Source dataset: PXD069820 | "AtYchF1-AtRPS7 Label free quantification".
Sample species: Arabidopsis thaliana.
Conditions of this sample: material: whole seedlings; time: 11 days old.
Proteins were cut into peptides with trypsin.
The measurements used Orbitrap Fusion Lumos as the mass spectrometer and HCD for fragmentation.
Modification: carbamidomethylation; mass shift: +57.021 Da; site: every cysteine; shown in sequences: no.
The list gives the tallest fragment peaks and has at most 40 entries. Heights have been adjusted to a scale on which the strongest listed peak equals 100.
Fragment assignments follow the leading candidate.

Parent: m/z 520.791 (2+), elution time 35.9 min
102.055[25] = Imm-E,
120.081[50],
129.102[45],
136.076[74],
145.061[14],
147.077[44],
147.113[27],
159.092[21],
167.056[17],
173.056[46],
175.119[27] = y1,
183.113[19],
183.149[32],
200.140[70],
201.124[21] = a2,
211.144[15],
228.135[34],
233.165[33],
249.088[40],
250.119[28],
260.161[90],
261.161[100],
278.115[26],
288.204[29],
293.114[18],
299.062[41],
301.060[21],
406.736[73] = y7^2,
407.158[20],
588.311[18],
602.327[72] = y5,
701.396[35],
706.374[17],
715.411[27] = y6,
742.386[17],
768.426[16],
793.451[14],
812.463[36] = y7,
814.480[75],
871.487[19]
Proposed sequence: LDPLGLEQR
Match probability: 99%
Also possible: nothing close
Formula: C45H77N13O15
Explained intensity: 19%
Bonds covered: 4 of 8
Precursor neutral mass: 1039.567 Da
Order not shown by the fragments: L1-D2, G5-Q8